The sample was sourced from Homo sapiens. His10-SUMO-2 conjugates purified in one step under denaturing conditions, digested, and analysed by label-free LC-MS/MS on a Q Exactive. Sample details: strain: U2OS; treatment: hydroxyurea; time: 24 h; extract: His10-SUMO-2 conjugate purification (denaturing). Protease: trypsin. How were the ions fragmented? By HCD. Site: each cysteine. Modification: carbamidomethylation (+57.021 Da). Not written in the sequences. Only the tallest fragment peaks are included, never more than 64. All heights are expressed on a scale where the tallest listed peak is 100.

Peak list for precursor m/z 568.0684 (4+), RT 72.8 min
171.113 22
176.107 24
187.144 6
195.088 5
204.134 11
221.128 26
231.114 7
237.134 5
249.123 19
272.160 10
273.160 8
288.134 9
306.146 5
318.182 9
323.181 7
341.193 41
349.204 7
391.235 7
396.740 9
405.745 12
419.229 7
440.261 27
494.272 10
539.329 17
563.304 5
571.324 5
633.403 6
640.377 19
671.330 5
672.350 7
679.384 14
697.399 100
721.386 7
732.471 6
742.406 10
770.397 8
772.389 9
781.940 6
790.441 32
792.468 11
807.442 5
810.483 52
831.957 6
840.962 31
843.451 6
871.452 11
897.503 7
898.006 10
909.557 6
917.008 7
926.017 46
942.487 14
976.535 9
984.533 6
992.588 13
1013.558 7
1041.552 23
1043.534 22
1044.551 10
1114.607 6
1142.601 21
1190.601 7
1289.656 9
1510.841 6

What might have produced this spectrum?
GLFTGLTPRLCSGVLGTVVHGK (firm, 99%)

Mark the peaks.
171.113 is b2, 195.088 is internal-HG, 204.134 is y2, 221.128 is internal-FT-CO, 231.114 is internal-FT-H2O, 237.134 is internal-VH, 249.123 is internal-FT, 272.160 is internal-TGL, 288.134 is internal-FTG-H2O, 306.146 is internal-FTG, 318.182 is b3, 323.181 is y3-H2O, 341.193 is y3, 349.204 is y7^2+, 391.235 is a4, 396.740 is y8-H2O^2+, 405.745 is y8^2+, 419.229 is b4, 440.261 is y4, 539.329 is y5, 571.324 is b6-H2O, 640.377 is y6, 671.330 is internal-PRLCSG, 679.384 is y7-H2O, 697.399 is y7, 721.386 is b14-H2O^2+, 790.441 is y15^2+, 792.468 is y8-H2O, 810.483 is y8, 831.957 is y16-H2O^2+, 840.962 is y16^2+, 897.503 is y17^2+, 898.006 is y17^2+ 13C, 909.557 is y9, 917.008 is y18-H2O^2+, 926.017 is y18^2+, 976.535 is y19^2+

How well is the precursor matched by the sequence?
By calculation the m/z is 568.0676, which means an error of +1.4 ppm.

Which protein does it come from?
Mitochondrial carrier homolog 2 (MTCH2, Q9Y6C9), residues 69 to 90.

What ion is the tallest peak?
That peak, m/z 697.399, is y7: the last 7 residues (GTVVHGK), charge 1+.